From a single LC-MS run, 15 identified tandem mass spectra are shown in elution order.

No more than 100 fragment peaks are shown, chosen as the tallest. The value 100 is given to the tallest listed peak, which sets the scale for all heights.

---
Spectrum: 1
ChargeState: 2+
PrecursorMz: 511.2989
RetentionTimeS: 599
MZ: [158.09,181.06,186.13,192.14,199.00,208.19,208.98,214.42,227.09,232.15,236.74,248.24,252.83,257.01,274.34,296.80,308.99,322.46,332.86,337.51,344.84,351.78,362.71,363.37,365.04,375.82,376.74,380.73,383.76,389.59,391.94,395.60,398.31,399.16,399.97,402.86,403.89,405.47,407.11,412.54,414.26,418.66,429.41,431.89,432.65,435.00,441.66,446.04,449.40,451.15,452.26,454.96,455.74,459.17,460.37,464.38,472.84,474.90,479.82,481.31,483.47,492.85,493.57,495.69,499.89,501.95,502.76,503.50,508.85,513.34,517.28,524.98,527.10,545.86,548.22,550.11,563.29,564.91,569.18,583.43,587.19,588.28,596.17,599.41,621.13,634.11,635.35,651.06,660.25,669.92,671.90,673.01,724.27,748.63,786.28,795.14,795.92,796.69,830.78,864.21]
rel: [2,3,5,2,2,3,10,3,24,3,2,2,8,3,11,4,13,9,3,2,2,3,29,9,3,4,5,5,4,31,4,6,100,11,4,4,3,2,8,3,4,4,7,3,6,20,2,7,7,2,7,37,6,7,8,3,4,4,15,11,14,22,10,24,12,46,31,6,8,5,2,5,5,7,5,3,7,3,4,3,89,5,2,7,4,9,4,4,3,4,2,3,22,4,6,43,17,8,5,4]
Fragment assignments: 199.00 -> a2, 208.98 -> b2-18, 227.09 -> b2, 362.71 -> y6^2, 398.31 -> y7^2, 407.11 -> a4, 435.00 -> b4, 454.96 -> y8^2, 459.17 -> y4, 501.95 -> precursor-18^2, 563.29 -> b5, 587.19 -> y5, 588.28 -> y5 M+1, 634.11 -> b6, 724.27 -> y6, 795.14 -> y7
Suggested sequence: ILAHQANVR (near certain, 99%)

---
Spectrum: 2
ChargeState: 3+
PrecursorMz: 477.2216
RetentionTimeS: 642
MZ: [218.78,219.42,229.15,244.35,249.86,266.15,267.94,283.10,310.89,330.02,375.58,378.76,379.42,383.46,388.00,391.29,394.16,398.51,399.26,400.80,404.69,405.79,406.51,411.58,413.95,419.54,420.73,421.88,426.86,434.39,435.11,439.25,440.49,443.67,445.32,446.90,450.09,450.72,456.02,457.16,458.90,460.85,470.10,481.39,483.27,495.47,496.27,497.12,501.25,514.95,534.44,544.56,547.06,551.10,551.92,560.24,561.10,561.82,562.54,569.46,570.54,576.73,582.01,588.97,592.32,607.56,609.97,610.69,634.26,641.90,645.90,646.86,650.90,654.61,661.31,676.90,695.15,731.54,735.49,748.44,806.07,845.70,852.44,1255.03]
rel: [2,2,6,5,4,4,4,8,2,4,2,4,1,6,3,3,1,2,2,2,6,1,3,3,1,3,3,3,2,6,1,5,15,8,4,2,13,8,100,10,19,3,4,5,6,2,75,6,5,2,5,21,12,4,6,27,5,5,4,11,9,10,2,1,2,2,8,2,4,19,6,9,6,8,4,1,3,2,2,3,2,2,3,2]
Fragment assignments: 283.10 -> a2, 439.25 -> b3, 496.27 -> y8^2, 560.24 -> y9^2, 641.90 -> y10^2, 735.49 -> b6
Suggested sequence: M(ox)YQPAQNRYDK (very likely, 85%)

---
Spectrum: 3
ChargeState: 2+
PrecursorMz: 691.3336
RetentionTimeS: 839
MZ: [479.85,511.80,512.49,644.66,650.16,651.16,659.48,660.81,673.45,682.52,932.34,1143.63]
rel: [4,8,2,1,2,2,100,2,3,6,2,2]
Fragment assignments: 511.80 -> y8^2, 682.52 -> precursor-18^2, 932.34 -> b8
Suggested sequence: MIDRESSLM(ox)QR (very likely, 90%)

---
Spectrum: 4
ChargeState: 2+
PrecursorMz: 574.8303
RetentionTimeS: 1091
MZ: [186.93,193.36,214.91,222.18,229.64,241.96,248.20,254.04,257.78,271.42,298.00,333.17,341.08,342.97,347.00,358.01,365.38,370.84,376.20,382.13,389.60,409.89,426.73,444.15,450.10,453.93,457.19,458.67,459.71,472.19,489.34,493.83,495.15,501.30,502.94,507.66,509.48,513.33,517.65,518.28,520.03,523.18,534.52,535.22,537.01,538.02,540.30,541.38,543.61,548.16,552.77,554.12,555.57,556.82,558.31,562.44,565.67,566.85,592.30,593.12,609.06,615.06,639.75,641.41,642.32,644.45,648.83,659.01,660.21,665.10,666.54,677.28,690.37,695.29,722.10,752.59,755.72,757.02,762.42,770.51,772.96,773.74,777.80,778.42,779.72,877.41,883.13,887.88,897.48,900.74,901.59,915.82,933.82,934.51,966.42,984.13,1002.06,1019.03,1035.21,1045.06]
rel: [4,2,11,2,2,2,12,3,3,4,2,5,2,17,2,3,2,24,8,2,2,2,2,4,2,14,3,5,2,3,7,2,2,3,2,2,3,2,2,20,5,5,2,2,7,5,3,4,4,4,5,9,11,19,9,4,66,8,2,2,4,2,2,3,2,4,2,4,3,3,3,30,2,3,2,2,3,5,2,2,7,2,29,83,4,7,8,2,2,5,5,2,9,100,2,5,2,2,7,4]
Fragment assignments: 214.91 -> b2, 248.20 -> y2, 254.04 -> b3-18, 342.97 -> a4, 376.20 -> y3, 489.34 -> y4, 518.28 -> y10^2, 558.31 -> y5-18, 565.67 -> precursor-18^2, 677.28 -> y6, 778.42 -> y7, 877.41 -> y8, 934.51 -> y9
Suggested sequence: ITGVTTSIQTK (near certain, 99%)

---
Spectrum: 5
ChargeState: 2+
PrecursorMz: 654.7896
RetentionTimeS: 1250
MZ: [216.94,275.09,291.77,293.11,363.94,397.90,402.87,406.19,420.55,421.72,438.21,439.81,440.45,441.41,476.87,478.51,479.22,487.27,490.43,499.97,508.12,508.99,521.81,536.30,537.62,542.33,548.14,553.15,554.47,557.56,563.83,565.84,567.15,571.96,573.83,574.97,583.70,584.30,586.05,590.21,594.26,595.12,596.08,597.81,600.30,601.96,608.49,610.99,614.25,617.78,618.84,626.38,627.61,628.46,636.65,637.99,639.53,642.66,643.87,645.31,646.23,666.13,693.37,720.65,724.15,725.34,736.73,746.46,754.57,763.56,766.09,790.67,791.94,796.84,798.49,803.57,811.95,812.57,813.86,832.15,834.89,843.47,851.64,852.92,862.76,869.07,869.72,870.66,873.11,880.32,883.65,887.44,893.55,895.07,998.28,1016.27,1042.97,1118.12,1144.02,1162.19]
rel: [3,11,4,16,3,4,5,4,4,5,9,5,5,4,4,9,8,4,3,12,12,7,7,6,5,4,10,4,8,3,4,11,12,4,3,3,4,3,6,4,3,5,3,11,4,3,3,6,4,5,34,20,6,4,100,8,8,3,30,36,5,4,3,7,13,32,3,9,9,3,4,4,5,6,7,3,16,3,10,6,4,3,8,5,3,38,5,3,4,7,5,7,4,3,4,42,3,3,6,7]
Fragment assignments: 275.09 -> y2, 293.11 -> b2, 438.21 -> y3, 479.22 -> b4-18, 567.15 -> y4, 645.31 -> precursor-18^2, 724.15 -> b7-18, 725.34 -> y6, 869.07 -> y8, 1016.27 -> y9
Suggested sequence: EYFGSASEYQK (near certain, 99%)

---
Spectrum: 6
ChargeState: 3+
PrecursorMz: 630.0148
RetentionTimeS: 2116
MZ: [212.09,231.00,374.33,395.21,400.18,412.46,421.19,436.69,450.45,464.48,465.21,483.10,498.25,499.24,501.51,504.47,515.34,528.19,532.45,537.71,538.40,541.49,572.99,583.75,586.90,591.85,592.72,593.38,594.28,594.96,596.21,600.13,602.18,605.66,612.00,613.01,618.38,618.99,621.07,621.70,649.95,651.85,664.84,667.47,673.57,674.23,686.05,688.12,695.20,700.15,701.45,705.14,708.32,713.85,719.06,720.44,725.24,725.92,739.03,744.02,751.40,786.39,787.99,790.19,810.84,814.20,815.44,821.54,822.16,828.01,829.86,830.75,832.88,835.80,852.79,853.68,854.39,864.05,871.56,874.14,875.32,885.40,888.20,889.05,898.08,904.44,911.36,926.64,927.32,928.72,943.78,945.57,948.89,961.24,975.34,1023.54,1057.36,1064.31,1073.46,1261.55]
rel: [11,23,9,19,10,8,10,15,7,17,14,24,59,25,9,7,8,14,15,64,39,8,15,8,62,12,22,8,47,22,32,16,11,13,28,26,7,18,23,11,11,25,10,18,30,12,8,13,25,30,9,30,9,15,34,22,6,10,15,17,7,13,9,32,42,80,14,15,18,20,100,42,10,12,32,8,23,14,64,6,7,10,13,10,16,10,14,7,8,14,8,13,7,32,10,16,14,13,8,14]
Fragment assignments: 528.19 -> y10^2, 537.71 -> b9^2, 594.96 -> b10^2, 651.85 -> b11^2, 700.15 -> y7, 705.14 -> b6, 786.39 -> b14^2, 814.20 -> y8, 835.80 -> b15^2, 871.56 -> b16^2, 927.32 -> y9, 961.24 -> b8
Suggested sequence: HLELLVQQLNNPGDVAK (near certain, 98%)

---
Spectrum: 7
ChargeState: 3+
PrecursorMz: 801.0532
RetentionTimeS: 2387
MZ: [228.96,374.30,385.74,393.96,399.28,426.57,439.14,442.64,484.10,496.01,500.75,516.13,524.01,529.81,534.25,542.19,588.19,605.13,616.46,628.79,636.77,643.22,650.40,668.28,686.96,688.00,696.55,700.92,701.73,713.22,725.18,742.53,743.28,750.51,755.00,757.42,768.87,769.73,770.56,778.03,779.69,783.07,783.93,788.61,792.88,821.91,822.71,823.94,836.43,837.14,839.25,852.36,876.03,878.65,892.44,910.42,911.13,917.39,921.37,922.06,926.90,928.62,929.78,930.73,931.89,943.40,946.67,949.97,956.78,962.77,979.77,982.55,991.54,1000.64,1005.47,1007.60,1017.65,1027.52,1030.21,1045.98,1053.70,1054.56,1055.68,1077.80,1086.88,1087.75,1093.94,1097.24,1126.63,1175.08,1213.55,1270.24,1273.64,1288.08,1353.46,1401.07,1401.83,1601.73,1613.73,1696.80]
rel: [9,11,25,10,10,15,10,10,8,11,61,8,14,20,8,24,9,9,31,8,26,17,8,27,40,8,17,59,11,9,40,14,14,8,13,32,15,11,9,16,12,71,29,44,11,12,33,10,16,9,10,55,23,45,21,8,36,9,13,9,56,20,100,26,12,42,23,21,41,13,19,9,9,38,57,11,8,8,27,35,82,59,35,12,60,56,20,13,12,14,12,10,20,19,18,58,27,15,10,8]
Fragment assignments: 374.30 -> y3-17, 439.14 -> b3, 616.46 -> y5, 788.61 -> y7, 852.36 -> y16^2, 946.67 -> y18^2, 1000.64 -> y9, 1027.52 -> b9, 1045.98 -> y20^2, 1613.73 -> b15
Suggested sequence: FYQASTSELFGGLPDTAPQSER (very likely, 90%)

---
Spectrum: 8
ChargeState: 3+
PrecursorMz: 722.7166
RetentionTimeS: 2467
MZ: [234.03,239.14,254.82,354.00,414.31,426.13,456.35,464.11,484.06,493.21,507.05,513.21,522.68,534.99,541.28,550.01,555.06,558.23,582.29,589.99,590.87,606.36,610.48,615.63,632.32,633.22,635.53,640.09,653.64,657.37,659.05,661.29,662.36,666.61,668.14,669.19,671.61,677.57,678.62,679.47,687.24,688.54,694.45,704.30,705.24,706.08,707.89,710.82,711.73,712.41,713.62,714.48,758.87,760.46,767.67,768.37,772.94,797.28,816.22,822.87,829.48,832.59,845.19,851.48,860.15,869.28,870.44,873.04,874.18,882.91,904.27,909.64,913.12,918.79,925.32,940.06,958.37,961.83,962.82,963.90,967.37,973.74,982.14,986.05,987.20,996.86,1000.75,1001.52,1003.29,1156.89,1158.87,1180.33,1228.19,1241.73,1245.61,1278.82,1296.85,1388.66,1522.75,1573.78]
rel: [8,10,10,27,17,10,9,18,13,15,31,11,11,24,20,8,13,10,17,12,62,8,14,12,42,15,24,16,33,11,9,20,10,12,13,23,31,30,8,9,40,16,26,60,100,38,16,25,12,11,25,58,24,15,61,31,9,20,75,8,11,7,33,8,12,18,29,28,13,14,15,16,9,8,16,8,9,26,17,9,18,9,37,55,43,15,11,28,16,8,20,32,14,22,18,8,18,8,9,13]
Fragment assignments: 534.99 -> y5, 590.87 -> y11^2, 677.57 -> b14^2, 767.67 -> y15^2, 816.22 -> b8 or b16^2, 822.87 -> y16-18^2, 869.28 -> y8, 873.04 -> b9 or b17^2, 909.64 -> y18^2, 982.14 -> y9, 986.05 -> b10, 987.20 -> b10 M+1, 1180.33 -> y11
Suggested sequence: IFSGVQPSGIPTIGNYIGAM(ox)K (very likely, 90%)

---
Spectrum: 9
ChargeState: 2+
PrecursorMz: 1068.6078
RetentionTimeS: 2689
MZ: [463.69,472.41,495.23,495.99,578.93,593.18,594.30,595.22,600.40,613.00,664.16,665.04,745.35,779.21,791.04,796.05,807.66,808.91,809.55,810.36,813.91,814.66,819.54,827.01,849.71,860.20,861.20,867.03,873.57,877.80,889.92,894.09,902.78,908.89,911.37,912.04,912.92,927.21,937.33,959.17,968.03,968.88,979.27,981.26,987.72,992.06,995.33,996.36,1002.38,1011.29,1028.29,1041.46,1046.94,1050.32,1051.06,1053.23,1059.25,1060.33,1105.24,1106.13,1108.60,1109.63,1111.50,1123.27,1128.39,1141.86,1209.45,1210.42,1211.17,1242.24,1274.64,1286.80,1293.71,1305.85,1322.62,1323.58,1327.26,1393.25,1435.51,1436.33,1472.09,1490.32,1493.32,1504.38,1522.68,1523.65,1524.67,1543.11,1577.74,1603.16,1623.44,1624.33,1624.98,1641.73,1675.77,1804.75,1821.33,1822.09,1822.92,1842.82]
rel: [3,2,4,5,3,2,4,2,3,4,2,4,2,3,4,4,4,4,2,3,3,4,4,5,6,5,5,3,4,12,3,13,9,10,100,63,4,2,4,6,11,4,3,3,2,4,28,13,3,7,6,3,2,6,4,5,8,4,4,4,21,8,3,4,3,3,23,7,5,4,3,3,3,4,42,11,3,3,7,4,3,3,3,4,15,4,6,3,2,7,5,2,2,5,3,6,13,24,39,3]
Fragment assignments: 495.99 -> b5-17, 594.30 -> y5, 894.09 -> y8, 911.37 -> y17^2, 927.21 -> b9, 968.03 -> y18^2, 995.33 -> y9, 996.36 -> y9 M+1, 1028.29 -> b10, 1108.60 -> y10, 1109.63 -> y10 M+1, 1209.45 -> y11, 1210.42 -> y11 M+1, 1322.62 -> y12, 1323.58 -> y12 M+1, 1435.51 -> y13, 1436.33 -> y13 M+1, 1522.68 -> y14, 1523.65 -> y14 M+1, 1524.67 -> b15-18, 1641.73 -> b16, 1822.09 -> y17
Suggested sequence: NSIPTTSILTITSNVVYGKK (near certain, 99%)

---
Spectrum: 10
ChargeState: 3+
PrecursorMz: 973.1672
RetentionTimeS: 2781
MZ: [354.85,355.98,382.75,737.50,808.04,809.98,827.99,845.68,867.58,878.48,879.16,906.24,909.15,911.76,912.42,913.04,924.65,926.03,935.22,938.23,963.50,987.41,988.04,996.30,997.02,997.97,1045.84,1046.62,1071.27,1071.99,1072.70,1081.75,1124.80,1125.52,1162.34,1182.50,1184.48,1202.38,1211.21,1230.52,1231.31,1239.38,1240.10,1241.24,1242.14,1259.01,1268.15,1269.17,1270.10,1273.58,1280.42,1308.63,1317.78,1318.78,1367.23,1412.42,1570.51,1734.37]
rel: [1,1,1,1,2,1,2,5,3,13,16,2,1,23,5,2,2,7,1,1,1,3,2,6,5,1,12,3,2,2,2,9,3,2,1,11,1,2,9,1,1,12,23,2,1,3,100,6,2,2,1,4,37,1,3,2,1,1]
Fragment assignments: 867.58 -> y15^2, 879.16 -> y25^3, 911.76 -> y26^3, 987.41 -> y17-18^2, 996.30 -> y17^2, 1045.84 -> y18^2, 1081.75 -> y19^2, 1125.52 -> y20^2, 1182.50 -> y21^2, 1211.21 -> y22^2, 1239.38 -> y23^2, 1259.01 -> y24-18^2, 1268.15 -> y24^2, 1308.63 -> y25-18^2, 1317.78 -> y25^2, 1367.23 -> y26^2
Suggested sequence: LAVVGGGDSAVEEGTYLTQFADVNIVHR (near certain, 99%)

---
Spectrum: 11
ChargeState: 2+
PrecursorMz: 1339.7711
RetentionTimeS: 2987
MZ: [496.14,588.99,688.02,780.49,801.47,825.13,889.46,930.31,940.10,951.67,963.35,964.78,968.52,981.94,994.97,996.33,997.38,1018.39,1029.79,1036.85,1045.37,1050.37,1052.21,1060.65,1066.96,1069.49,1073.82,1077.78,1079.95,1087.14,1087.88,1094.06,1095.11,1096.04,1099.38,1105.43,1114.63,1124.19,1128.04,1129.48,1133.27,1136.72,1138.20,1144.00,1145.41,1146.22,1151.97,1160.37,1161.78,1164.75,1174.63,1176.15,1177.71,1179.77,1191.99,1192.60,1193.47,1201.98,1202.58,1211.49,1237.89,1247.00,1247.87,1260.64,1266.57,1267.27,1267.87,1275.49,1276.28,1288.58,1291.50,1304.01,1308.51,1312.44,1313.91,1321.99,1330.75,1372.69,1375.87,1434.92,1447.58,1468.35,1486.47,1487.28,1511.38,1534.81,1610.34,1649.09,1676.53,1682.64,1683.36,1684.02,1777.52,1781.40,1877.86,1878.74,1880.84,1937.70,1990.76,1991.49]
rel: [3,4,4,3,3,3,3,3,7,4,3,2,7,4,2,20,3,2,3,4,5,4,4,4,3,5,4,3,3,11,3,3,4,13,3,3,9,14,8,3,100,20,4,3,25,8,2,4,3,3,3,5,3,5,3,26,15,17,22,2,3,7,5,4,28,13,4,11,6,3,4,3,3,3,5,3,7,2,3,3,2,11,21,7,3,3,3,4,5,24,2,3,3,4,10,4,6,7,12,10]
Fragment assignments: 801.47 -> y7, 930.31 -> y8, 968.52 -> a10, 996.33 -> b10, 997.38 -> b10 M+1, 1087.14 -> b22-18^2, 1124.19 -> y22-18^2, 1133.27 -> y22^2, 1145.41 -> b23^2, 1174.63 -> b12-18, 1192.60 -> b12, 1193.47 -> b12 M+1, 1201.98 -> b24^2, 1266.57 -> b25^2, 1288.58 -> y12, 1447.58 -> b15, 1486.47 -> y14, 1487.28 -> y14 M+1, 1534.81 -> b16, 1682.64 -> y16, 1877.86 -> b19, 1878.74 -> b19 M+1, 1990.76 -> b20
Suggested sequence: GKLDGAAQRVPVPTGSLTELVTVLEK (near certain, 99%)

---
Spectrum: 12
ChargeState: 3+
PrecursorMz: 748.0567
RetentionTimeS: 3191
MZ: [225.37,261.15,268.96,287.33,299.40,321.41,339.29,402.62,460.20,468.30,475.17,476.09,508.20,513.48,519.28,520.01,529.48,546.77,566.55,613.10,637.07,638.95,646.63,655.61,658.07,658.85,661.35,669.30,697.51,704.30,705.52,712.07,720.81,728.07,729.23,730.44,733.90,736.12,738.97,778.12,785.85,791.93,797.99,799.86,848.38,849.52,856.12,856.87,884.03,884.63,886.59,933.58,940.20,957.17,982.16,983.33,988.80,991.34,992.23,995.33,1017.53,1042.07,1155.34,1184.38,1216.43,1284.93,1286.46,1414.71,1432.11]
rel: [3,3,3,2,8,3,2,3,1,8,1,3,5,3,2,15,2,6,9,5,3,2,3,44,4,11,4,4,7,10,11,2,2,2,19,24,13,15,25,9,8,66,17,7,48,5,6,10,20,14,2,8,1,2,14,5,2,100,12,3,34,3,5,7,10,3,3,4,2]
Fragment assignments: 476.09 -> b4, 655.61 -> y18-18^3, 729.23 -> b7-18, 730.44 -> b7-17, 791.93 -> y14^2, 848.38 -> y15^2, 884.03 -> y16^2, 991.34 -> y18^2 or b18^2
Suggested sequence: LFSQALSPISEAISDFM(ox)KNK (very likely, 90%)

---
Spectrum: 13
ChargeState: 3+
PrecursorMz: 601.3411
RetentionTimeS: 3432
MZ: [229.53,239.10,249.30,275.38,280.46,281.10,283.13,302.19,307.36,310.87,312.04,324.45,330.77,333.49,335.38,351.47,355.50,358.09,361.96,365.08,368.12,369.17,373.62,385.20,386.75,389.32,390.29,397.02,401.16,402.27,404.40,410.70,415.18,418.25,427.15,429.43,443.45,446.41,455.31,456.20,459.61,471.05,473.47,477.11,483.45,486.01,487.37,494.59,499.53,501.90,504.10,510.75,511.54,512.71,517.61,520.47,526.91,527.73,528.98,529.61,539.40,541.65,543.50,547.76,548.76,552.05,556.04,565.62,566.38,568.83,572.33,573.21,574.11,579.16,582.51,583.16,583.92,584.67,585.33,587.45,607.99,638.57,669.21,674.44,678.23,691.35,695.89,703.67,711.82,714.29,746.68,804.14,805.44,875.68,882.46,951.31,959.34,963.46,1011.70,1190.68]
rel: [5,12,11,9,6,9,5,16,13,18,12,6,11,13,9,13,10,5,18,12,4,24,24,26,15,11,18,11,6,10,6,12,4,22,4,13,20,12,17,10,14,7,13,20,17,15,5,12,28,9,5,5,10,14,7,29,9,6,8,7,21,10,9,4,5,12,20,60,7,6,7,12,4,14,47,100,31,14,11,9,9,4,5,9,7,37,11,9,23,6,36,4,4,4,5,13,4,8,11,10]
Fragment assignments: 281.10 -> b3-18, 691.35 -> y6, 695.89 -> y13^2
Suggested sequence: QLGLPSALAFLDTLSQK (very likely, 90%)

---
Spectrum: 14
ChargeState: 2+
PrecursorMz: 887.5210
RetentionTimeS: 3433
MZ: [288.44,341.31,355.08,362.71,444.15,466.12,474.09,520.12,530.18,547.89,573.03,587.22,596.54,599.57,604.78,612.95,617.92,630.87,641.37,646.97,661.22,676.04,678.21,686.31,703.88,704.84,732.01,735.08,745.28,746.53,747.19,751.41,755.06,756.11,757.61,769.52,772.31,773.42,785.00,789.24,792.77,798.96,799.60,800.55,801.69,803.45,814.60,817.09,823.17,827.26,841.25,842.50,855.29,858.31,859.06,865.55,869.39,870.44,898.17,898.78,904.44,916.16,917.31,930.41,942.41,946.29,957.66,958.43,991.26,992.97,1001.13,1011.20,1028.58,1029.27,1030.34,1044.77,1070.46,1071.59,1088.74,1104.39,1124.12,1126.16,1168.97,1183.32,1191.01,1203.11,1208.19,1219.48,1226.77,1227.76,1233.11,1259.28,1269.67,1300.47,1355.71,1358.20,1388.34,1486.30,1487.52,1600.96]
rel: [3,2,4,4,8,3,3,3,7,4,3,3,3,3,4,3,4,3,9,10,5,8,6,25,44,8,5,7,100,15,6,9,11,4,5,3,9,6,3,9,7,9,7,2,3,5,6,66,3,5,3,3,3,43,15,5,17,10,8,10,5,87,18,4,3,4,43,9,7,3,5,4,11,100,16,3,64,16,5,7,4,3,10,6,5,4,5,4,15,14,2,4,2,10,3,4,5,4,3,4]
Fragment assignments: 520.12 -> a5, 530.18 -> b5-18, 587.22 -> b6-18, 686.31 -> b7-18, 703.88 -> b7, 704.84 -> b7 M+1, 745.28 -> y6, 789.24 -> a8, 817.09 -> b8, 841.25 -> y7-17, 858.31 -> y7, 898.17 -> b9-18, 916.16 -> b9, 917.31 -> b9 M+1, 957.66 -> y8, 1029.27 -> b10, 1030.34 -> b10 M+1, 1070.46 -> y9, 1071.59 -> y9 M+1, 1226.77 -> y11, 1227.76 -> y11 M+1, 1355.71 -> y12
Suggested sequence: TGFLEGVIVIPNFVLR (near certain, 99%)

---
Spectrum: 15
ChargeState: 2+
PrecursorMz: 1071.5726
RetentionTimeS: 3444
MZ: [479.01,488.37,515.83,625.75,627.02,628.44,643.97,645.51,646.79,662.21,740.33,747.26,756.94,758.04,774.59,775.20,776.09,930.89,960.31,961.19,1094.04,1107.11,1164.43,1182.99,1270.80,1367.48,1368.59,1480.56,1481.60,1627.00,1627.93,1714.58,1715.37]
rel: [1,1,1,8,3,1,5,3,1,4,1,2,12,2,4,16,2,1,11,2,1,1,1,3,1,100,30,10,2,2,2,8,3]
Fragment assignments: 643.97 -> b6-18, 662.21 -> b6, 747.26 -> a7, 756.94 -> b7-18, 758.04 -> b7-18 M+1, 775.20 -> b7, 776.09 -> b7 M+1, 960.31 -> y10, 961.19 -> y10 M+1, 1164.43 -> b10-18, 1367.48 -> y13, 1368.59 -> y13 M+1, 1480.56 -> y14 or b13-17, 1714.58 -> y16
Suggested sequence: EQGISFIPYFPFASGLLAGK (very likely, 90%)

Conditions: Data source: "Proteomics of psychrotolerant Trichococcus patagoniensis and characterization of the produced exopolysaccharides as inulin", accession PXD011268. Sample from Trichococcus patagoniensis. The study examines cold adaptation in the psychrotolerant bacterium Trichococcus patagoniensis, which grows best at 30 °C but can grow below 0 °C and produces exopolysaccharide in the cold. Proteomes of cells grown at 0 °C and 30 °C were compared in quadruplicate cultures. Each sample was split into 4 gel slices, and the exopolysaccharide was characterised. The sample: strain: DSM 18806T; material: cells; treatment: growth at 30 °C; extract: French press lysate, in-gel tryptic digest; fraction: gel slice c. Proteolysis was carried out with trypsin. Instrument: LTQ Orbitrap; fragmentation: CID. Low-resolution MS/MS; allow 0.5 m/z on fragment masses.